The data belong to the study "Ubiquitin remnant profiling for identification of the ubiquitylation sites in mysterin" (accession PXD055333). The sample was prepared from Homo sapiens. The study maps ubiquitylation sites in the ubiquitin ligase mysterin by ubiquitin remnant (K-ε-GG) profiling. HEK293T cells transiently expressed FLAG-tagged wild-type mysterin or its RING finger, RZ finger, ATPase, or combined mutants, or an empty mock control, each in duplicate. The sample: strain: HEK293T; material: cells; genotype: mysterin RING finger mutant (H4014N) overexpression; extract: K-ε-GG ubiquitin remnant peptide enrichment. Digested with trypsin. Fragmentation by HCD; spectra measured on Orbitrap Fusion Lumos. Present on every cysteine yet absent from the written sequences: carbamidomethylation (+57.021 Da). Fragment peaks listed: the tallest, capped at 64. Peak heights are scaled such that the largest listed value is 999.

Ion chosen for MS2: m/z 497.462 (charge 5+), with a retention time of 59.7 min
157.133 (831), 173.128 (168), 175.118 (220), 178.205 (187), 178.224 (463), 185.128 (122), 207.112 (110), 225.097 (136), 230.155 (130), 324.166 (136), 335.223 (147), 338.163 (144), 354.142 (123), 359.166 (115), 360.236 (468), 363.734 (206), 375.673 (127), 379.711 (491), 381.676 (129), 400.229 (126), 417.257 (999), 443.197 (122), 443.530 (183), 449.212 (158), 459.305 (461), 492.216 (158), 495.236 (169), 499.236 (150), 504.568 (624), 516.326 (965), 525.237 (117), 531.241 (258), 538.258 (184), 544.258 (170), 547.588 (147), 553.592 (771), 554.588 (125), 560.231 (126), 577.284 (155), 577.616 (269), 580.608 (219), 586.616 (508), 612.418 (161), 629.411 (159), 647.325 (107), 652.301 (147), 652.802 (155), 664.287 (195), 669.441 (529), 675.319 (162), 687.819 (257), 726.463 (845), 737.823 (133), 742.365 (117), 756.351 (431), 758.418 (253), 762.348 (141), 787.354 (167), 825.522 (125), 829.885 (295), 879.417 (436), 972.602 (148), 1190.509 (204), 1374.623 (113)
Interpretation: AISHEHSPSDLEAHFVPLVK[+114.0429]R (0.99)
Modified residues: a diglycine remnant of ubiquitin on K20
Molecular formula: C110H171N33O33
Backbone bonds with an ion: 14 of 20
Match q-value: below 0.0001
Protein match: Serine/threonine-protein phosphatase 2A 65 kDa regulatory subunit A alpha isoform (PPP2R1A, P30153)
Residues: 114-134
Protein's organism: Homo sapiens
Observed mass: 2482.274 Da
Order taken from the database: A1-I2, S3-E5, P8-D10, L11-E12
Assignments: a2 (157.13); y1 (175.12); b2 (185.13); int(SH) (225.10); b6^2+ (338.16); int(SHE) (354.14); y5^2+ (363.73); b7^2+ (381.68); y2-NH3 (400.23); y2 (417.26); b14^3+ (504.57); y3 (516.33); b10^2+ (531.24); b5 (538.26); b15^3+ (553.59); b16^3+ (586.62); y4 (629.41); a6 (647.33); b12^2+ (652.30); b12^2+ isotope (652.80); b6 (675.32); b13^2+ (687.82); y5 (726.46); b14^2+ (756.35); b7 (762.35); y6 (825.52); b15^2+ (829.89); b16^2+ (879.42); y7 (972.60); b13 (1374.62)